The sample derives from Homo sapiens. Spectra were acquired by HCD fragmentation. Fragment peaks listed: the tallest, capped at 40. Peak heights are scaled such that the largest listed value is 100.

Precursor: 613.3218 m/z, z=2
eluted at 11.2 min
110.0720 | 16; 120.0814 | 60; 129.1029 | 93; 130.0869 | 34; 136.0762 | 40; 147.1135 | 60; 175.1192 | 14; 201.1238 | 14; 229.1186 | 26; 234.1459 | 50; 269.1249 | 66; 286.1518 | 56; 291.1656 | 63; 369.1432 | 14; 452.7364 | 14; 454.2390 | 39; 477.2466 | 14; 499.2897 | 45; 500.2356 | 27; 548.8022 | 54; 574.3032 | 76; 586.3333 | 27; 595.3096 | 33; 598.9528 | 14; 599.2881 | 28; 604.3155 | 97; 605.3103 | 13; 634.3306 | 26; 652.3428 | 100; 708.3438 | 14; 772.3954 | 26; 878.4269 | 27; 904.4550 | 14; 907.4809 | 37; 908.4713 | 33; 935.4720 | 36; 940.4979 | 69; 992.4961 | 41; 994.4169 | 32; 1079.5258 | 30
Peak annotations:
129.1029: y1-H2O
130.0869: y1-NH3
147.1135: y1
234.1459: y2
269.1249: b2-NH3
286.1518: b2
291.1656: y3
454.2390: b4
477.2466: y4
548.8022: y10 2+
574.3032: y5
604.3155: p-H2O 2+
634.3306: b6-H2O
652.3428: b6
772.3954: y7
907.4809: a8
935.4720: b8
940.4979: y9
992.4961: b9
1079.5258: b10
Assignment: ERPAPTPWGSK
Confidence: very strong, 99%
Mods: none
Monoisotopic mass: 1224.6251 Da
Precursor error: +3.2 ppm
Bond coverage: 8 of 10
From protein: Actin-related protein 2/3 complex subunit 1B (ARPC1B, O15143)
Organism: Homo sapiens
Measured neutral mass: 1224.629 Da
Stretches of unproven order: P3-A4, P5-T6